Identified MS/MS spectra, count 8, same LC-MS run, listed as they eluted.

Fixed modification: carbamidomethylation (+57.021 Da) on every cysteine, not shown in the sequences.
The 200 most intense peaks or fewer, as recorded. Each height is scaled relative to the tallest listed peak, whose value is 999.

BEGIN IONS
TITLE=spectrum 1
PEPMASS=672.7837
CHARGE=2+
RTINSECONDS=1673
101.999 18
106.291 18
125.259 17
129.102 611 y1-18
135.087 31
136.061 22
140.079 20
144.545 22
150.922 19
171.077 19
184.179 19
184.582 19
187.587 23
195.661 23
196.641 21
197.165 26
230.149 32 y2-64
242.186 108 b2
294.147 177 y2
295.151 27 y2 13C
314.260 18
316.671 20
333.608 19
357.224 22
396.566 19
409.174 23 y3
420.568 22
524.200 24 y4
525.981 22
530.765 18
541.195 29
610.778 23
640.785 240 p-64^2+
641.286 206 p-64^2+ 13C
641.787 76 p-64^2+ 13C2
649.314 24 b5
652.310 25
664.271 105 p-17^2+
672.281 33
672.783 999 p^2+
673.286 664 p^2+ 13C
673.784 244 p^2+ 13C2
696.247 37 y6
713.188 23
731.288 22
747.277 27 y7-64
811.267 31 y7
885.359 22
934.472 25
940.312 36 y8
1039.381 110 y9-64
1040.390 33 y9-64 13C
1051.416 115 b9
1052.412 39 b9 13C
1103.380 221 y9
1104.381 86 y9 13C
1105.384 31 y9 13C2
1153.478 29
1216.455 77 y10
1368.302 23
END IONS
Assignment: KIYEDGDDDM[+15.9949]K
Reliability: 99%
Other possibilities: none
Source protein: Calcyclin-binding protein (CACYBP, Q9HB71)

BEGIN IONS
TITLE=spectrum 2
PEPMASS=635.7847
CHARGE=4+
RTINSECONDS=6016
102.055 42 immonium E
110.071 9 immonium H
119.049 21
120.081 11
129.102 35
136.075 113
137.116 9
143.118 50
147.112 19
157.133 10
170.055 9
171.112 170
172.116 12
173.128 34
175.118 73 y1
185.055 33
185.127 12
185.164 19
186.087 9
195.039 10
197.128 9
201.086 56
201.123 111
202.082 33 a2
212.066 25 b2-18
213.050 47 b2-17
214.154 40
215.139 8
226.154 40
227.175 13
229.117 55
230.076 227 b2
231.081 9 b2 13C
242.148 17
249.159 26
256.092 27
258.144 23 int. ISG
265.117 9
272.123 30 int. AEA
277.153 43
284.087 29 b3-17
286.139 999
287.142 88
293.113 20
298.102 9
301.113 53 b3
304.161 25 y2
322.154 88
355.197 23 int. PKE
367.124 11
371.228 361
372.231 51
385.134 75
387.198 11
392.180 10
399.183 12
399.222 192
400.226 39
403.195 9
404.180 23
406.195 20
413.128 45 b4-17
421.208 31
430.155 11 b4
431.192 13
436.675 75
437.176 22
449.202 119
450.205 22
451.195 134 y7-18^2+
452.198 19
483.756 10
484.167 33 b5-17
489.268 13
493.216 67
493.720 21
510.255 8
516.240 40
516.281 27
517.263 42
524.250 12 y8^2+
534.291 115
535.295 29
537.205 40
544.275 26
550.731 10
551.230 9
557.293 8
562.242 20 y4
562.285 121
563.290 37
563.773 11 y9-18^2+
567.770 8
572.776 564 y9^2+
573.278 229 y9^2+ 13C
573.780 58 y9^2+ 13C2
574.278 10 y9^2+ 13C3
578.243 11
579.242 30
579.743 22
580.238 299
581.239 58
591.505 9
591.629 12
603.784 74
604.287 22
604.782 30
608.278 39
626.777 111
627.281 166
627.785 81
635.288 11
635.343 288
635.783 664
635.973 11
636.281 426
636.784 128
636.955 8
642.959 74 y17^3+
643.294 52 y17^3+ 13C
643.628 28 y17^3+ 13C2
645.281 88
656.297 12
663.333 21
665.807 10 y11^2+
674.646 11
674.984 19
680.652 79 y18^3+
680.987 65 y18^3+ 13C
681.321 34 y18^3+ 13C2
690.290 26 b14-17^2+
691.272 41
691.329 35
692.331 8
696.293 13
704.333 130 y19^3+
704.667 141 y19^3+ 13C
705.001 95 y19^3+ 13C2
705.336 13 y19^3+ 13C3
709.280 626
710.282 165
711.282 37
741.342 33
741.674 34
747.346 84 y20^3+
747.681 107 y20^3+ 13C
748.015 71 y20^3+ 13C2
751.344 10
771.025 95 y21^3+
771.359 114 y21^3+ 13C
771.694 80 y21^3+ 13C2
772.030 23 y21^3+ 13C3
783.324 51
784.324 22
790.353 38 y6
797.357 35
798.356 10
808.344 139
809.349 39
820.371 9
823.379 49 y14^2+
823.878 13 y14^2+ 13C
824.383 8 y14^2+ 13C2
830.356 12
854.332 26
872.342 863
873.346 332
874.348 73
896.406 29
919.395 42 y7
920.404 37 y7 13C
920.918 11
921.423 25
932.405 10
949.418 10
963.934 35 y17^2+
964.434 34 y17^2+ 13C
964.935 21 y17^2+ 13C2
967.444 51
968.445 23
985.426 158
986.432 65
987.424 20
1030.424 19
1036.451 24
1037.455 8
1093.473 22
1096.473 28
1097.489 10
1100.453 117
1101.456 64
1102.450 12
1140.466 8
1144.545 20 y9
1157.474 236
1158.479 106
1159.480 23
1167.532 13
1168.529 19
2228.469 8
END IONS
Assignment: DNAEAISGHSVEADPKEVEEEER
Reliability: 90%
Other possibilities: none
Source protein: Biorientation of chromosomes in cell division protein 1-like 1 (BOD1L1, Q8NFC6)

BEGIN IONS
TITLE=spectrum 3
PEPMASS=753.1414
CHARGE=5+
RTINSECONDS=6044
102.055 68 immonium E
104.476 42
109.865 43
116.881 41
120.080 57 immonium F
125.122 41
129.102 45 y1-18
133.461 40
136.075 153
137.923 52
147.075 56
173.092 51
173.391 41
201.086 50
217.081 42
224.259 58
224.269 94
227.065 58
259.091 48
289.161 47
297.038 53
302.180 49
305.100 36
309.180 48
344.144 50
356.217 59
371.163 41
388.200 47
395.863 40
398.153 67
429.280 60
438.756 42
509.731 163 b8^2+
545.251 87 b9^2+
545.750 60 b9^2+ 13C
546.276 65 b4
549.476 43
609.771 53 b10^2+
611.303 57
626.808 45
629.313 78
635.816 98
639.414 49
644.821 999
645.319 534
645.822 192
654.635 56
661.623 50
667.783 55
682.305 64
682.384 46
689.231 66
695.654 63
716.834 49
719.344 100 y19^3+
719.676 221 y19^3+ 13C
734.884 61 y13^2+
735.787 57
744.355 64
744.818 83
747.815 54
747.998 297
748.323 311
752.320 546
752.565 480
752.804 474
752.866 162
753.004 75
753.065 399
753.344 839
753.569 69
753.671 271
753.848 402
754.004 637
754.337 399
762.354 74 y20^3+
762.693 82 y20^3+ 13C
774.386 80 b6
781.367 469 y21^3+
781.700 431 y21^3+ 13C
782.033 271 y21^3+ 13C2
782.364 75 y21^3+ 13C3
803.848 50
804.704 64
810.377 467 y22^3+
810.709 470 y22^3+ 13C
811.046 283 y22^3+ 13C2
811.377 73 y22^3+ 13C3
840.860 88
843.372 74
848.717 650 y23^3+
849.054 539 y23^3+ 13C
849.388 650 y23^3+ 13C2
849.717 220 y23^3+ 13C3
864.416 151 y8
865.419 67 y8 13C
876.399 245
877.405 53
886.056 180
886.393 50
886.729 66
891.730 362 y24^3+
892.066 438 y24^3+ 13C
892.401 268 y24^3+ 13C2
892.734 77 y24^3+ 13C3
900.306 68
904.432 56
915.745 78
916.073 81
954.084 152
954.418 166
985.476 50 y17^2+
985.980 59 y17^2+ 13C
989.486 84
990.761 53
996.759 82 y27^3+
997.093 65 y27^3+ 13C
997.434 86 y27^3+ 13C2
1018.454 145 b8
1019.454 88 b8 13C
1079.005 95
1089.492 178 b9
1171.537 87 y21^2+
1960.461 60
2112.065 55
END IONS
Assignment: FRNQVEEDAEDSGEADDEEKPEIHKPGQNSFSK
Reliability: 90%
Other possibilities: none
Source protein: WD repeat and HMG-box DNA-binding protein 1 (WDHD1, O75717)

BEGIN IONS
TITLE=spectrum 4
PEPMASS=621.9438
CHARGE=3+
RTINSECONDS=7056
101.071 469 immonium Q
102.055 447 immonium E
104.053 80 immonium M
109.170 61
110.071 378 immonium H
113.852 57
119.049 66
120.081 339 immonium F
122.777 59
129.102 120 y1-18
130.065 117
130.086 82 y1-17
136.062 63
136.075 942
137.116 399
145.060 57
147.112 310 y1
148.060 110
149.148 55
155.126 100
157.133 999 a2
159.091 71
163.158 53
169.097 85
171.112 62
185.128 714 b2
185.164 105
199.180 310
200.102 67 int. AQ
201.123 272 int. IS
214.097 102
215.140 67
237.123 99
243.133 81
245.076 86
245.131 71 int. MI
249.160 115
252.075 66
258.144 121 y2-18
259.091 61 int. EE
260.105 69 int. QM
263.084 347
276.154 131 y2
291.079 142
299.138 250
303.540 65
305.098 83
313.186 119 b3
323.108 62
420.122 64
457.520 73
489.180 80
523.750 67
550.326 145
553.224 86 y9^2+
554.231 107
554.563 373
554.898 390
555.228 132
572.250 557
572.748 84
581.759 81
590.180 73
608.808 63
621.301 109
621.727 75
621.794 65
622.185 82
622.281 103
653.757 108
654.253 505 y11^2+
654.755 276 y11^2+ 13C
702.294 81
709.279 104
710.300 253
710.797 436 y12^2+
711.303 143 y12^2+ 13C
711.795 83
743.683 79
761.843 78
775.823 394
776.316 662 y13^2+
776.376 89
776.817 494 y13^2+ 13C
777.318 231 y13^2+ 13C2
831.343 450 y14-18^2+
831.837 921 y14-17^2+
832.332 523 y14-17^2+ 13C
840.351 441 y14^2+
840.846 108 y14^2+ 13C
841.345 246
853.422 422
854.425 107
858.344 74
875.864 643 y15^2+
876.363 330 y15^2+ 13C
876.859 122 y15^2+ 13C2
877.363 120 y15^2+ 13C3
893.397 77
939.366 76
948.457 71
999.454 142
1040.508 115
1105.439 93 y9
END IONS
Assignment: LAQMISDHN[+0.9840]DADFEEK
Reliability: 90%
Other possibilities: none
Source protein: Ubiquitin-associated protein 2-like (UBAP2L, Q14157)

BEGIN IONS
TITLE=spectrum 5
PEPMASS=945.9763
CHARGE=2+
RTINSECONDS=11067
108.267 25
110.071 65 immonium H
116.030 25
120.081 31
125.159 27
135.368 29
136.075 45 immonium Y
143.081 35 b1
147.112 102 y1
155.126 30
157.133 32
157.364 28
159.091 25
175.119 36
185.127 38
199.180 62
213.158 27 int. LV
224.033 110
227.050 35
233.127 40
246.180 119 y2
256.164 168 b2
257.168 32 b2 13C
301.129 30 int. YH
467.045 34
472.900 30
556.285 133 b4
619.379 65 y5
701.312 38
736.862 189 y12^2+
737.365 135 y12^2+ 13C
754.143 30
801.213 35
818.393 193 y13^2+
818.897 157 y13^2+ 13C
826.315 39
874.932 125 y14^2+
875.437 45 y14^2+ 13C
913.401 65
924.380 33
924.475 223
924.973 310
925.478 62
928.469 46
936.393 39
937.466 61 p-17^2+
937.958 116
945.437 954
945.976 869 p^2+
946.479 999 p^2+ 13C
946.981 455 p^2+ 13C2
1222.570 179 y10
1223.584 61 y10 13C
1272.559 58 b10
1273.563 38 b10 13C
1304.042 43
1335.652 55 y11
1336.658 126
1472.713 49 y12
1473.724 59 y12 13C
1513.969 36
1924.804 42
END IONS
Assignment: [+43.0058]-VIYHLDEEETPYLVK
Reliability: 99%
Other possibilities: none
Source protein: Segment polarity protein dishevelled homolog DVL-2 (DVL2, O14641)

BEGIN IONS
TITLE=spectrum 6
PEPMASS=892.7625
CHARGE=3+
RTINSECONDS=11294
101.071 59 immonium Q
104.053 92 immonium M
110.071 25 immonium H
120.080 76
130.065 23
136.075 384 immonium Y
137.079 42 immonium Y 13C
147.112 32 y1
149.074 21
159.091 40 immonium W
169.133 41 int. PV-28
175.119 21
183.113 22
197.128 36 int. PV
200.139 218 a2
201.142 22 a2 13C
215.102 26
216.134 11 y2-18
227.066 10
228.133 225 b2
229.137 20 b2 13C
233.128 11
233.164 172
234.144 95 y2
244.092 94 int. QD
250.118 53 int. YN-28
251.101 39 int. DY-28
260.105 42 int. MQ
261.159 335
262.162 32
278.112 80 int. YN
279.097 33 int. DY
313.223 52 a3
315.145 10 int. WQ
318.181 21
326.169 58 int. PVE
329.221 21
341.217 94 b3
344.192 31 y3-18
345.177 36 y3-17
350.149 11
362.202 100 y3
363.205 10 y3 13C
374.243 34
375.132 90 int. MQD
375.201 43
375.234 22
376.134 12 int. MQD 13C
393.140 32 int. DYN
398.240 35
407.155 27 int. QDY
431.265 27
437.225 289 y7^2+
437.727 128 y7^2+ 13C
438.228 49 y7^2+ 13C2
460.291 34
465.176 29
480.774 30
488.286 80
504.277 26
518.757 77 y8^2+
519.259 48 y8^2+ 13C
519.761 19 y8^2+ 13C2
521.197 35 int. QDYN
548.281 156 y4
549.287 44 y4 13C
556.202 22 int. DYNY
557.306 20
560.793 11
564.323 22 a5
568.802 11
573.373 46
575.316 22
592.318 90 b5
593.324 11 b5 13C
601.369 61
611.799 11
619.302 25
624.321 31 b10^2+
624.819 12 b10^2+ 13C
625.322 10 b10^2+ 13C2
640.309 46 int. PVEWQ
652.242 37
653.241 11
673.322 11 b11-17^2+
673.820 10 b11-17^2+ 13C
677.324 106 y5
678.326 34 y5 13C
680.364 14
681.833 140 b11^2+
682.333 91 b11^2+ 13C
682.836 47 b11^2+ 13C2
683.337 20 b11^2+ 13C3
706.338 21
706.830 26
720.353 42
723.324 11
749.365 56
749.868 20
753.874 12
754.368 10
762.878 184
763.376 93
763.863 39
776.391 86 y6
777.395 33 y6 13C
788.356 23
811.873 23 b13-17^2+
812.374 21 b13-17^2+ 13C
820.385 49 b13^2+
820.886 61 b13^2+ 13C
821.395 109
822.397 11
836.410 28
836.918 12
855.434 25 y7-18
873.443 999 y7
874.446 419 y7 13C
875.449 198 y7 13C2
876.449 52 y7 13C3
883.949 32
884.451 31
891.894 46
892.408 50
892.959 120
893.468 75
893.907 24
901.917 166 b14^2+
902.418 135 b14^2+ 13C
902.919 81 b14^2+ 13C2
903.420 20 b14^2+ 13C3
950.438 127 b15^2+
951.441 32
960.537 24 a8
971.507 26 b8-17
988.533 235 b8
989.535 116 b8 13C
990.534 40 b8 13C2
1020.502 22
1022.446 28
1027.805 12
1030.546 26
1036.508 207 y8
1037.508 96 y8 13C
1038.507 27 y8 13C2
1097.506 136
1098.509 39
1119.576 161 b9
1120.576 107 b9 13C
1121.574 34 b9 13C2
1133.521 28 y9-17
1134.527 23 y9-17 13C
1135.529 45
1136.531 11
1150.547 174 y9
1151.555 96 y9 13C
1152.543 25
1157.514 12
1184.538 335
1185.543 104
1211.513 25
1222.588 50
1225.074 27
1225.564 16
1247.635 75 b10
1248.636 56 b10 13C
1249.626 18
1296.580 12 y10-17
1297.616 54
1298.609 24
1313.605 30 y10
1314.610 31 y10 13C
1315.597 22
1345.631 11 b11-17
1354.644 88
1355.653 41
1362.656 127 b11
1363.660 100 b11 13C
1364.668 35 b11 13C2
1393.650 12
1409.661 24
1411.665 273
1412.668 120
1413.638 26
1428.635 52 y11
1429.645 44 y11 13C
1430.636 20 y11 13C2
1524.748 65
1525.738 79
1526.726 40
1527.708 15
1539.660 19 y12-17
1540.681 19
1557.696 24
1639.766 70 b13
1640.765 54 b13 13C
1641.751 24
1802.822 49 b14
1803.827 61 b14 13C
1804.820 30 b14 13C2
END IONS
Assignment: NLLNHPWIMQDYNYPVEWQSK via the M+1 peak
Reliability: 90%
Other possibilities: none
Source protein: Maternal embryonic leucine zipper kinase (MELK, Q14680)

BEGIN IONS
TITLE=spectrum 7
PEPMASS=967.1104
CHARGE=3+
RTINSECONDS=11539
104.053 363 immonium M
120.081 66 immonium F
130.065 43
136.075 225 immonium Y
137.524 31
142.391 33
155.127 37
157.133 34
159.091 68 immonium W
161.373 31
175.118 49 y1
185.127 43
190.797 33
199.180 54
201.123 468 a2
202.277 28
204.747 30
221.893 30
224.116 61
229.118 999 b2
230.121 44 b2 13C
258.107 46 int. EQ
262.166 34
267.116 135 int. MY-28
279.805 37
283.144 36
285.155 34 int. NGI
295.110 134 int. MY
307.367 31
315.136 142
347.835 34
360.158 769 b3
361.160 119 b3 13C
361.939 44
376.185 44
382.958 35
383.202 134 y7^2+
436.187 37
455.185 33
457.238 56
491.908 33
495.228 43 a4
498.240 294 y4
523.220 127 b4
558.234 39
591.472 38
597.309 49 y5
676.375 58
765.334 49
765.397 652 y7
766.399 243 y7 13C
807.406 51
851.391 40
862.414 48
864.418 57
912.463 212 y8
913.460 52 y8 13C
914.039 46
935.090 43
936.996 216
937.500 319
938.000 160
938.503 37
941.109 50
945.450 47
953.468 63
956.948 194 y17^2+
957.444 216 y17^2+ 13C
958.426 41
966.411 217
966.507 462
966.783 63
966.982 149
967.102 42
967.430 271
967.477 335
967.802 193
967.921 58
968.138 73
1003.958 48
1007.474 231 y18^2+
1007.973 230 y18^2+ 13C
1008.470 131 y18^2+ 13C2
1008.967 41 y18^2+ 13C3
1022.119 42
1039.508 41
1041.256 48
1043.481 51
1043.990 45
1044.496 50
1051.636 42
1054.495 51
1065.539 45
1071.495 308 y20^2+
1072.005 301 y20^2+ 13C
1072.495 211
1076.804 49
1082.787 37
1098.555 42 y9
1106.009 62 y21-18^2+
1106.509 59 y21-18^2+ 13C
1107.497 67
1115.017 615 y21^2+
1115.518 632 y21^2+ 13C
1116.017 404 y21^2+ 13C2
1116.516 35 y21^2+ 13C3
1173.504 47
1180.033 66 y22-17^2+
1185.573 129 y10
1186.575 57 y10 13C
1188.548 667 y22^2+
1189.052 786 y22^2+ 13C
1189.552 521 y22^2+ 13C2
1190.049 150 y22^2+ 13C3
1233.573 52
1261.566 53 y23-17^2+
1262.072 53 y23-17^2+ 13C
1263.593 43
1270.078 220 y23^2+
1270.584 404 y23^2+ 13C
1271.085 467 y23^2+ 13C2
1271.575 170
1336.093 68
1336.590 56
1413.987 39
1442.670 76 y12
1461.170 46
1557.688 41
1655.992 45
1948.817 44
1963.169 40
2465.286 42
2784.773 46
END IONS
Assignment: DLMYFSGATGENGIEQSWFPAVGHER via the M+1 peak
Reliability: 90%
Other possibilities: none
Source protein: Centrosomal protein of 85 kDa (CEP85, Q6P2H3)

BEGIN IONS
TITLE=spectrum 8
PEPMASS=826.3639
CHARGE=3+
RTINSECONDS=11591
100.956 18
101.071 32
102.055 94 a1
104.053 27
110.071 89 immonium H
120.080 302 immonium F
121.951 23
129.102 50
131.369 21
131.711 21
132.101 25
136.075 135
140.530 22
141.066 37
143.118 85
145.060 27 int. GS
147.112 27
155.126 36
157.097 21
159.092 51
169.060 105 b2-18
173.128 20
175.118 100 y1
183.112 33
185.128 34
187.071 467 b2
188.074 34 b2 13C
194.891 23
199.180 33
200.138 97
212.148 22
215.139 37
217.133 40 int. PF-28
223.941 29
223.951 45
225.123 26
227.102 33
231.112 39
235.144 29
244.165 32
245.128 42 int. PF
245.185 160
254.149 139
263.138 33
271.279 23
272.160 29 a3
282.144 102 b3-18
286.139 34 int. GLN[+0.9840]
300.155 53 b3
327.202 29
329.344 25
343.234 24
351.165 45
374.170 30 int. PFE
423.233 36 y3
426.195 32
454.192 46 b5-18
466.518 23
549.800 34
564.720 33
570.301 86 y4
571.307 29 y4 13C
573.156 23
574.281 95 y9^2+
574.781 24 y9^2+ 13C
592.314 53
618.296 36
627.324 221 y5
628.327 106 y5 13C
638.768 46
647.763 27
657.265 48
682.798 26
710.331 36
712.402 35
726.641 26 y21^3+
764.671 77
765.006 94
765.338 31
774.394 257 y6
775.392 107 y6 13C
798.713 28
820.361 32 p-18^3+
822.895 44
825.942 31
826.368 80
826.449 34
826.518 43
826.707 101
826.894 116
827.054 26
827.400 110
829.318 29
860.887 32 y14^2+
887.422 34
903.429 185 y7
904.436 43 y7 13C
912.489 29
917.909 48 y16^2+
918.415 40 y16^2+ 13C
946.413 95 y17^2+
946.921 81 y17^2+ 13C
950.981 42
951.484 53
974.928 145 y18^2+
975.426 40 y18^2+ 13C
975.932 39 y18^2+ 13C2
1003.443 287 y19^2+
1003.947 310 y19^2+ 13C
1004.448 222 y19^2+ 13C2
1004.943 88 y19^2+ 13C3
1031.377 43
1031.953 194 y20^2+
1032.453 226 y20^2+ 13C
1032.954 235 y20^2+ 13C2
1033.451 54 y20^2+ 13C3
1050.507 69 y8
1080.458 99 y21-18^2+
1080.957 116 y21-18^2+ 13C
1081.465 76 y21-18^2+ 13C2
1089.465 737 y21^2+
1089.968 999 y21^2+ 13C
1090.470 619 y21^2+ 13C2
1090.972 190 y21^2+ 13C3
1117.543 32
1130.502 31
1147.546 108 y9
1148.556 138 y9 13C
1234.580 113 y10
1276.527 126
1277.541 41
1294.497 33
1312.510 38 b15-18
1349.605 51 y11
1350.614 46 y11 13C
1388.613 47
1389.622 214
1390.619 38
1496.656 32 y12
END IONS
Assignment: EGLN[+0.9840]GGGGGGSHFDSPFEFGFTFR
Reliability: 99%
Other possibilities: none
Source protein: DnaJ homolog subfamily B member 6 (DNAJB6, O75190)

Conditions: The biological material was derived from Homo sapiens. Sample details: material: cells; strain: 143B.TK- and its rho0 derivative (mixed); method: SILAC labelling, Q Exactive; silac mix: rho0 cells versus parental 143B.TK- cells; fraction: pH 4. Digest: trypsin. The method of fragmentation was HCD.